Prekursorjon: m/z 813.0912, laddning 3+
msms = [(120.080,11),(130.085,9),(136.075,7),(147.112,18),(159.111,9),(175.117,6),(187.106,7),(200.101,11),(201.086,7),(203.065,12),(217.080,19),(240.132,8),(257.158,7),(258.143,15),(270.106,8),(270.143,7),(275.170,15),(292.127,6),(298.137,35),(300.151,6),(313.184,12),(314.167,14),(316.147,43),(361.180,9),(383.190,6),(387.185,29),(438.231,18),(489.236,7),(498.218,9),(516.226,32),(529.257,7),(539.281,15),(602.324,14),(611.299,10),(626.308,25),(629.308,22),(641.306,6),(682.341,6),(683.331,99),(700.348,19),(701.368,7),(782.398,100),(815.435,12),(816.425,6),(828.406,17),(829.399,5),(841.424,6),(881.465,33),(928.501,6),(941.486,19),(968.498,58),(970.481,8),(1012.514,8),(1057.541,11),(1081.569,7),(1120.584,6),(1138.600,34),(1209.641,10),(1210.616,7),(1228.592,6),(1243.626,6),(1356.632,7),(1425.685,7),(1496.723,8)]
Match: DSLAELAQLADTAGLSVVGSTYQK
P(correct): 0.90
Elemental formula: C105H173N27O39 | Theoretical neutral mass: 2436.2384 Da | Precursor error: +5.5 ppm | Intensity explained: 82% | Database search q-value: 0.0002 | Source protein: Hflx-type G domain-containing protein (AXG93_500s1000, A0A176WRM1) | Location: 262-285 | Precursor neutral mass: 2436.252 Da | Stretches of unproven order: D1-S2, D11-T12, G14-L15
Labelled peaks:
130.085  y1-NH3
136.075  Y immonium
147.112  y1
159.111  int. SV-CO
187.106  int. SV
200.101  int. AQ
201.086  int. AE
203.065  b2
217.080  int. DT
257.158  y2-H2O
258.143  y2-NH3
270.143  y4++
275.170  y2
292.127  int. YQ
298.137  b3-H2O
300.151  int. LAD
313.184  int. LAQ
314.167  int. LAE
316.147  b3
383.190  y7-NH3++
387.185  b4
438.231  y3
498.218  b5-H2O
516.226  b5
539.281  y4
611.299  b6-H2O
626.308  y5
629.308  b6
682.341  b7-H2O
683.331  y6
700.348  b7
782.398  y7
828.406  b8
881.465  y8
941.486  b9
968.498  y9
1012.514  b10
1120.584  y11-H2O
1138.600  y11
1209.641  y12
1228.592  b12

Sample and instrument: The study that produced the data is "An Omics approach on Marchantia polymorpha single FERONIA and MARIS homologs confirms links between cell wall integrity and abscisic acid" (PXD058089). The origin of the sample is Marchantia polymorpha. Sample details: run type: fraction series; material: thallus with rhizoids; pooled conditions: Tak-1, Tak-2, Mpfer-1, Mpmri-1; extract: strong cation exchange fractionation; fraction: SCX fraction 5. Enzyme used for proteolysis: trypsin. Acquired on Q Exactive Plus with HCD.